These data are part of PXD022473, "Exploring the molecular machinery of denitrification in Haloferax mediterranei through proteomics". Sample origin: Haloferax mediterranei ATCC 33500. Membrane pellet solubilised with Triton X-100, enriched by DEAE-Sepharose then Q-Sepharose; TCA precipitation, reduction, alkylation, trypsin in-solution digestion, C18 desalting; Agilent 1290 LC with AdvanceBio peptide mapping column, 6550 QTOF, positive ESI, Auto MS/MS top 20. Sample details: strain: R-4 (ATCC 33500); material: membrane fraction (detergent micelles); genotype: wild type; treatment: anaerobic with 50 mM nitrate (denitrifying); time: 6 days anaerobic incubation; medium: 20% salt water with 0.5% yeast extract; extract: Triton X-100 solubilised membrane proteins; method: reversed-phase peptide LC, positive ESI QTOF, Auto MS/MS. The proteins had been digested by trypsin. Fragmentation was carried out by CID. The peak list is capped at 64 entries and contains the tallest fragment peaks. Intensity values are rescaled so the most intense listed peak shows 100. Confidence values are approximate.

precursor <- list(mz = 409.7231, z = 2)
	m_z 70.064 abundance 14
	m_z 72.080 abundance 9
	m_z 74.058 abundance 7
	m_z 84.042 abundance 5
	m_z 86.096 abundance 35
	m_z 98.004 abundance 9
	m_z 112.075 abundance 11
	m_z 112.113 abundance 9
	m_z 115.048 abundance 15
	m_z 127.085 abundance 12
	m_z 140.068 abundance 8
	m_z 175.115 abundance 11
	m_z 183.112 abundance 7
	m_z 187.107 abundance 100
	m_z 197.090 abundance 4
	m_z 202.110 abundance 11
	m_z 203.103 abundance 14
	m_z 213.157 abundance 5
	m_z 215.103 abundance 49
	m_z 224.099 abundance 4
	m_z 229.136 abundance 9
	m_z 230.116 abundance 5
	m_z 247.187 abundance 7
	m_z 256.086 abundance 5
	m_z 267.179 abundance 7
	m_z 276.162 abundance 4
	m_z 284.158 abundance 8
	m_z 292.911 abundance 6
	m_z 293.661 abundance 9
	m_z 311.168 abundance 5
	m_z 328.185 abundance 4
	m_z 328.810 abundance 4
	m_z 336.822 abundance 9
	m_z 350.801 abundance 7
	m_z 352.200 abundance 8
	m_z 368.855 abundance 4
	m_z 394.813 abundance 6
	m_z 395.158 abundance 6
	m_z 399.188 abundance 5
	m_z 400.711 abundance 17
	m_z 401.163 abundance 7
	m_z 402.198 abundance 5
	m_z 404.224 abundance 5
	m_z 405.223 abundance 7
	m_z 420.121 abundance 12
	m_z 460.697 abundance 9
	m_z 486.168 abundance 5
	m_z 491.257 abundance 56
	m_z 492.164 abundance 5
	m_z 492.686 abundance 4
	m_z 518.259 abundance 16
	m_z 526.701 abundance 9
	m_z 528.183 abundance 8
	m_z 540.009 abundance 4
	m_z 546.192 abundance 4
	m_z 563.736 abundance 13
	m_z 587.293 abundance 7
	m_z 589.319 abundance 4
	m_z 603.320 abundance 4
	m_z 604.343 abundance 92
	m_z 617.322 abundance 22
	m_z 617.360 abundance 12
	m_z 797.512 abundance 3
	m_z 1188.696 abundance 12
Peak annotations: y2 +TR (276.162), y3 +Q (404.224), y4 +S (491.257), y5 +L (604.343), b2 +DV (215.103), b3 +L (328.185), b2-H2O (197.090), a2 (187.107), precursor-H2O^2 (400.711), imm V (72.080), imm L/I (86.096)
Peptide: DVLSQTR, probability 0.90
Modifications: none
Chemical formula: C33H59N11O13
Theoretical neutral mass: 817.4294 Da
Backbone bonds with an ion: 4 of 6
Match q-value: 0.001
From protein: Major facilitator transporter (csbC, I3R1Y3)
Residues: 212-218
Measured neutral mass: 817.432 Da
Order not shown by the fragments: D1-V2, T6-R7